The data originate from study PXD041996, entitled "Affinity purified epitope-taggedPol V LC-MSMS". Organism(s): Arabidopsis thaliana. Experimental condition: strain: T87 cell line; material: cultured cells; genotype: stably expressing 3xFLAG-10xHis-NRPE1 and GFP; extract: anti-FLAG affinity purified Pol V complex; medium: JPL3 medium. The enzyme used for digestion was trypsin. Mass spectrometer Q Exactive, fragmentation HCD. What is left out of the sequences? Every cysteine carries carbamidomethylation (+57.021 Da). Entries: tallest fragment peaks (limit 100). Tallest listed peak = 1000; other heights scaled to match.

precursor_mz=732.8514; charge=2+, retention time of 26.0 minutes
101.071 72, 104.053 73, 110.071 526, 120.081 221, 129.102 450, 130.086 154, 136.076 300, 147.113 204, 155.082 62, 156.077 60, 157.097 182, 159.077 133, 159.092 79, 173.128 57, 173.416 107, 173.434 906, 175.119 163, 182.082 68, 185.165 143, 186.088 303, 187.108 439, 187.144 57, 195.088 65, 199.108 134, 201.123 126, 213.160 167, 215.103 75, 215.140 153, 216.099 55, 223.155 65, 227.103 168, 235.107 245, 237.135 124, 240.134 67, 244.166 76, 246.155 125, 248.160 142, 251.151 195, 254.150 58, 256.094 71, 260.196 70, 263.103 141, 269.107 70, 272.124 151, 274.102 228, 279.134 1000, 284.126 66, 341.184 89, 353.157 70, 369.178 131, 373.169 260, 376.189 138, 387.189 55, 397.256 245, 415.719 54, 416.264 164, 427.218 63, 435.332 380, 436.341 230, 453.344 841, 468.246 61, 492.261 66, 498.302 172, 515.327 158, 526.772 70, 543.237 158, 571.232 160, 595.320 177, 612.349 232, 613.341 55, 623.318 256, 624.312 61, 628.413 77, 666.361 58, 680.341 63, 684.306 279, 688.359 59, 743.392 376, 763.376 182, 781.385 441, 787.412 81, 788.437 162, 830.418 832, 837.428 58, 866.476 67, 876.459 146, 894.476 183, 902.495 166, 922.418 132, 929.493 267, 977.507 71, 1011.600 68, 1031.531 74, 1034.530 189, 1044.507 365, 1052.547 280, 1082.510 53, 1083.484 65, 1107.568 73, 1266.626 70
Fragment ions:
  175.119 y1
  246.155 y2
  416.264 y4
  515.327 y5
  628.413 y6
  788.437 y7
  902.495 y8
  1031.531 y9
  263.103 b2
  498.302 y5-NH3
  235.107 a2
  120.081 imm. F
Best match: DFGNENCLVAVAR, 0.90
Calculated mass: 1463.6827 Da | Precursor error: +3.8 ppm | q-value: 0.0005 | Specificity: one end was not made by the enzyme | Residues the ladder does not order: D1-F2, G3-N4, A10-V11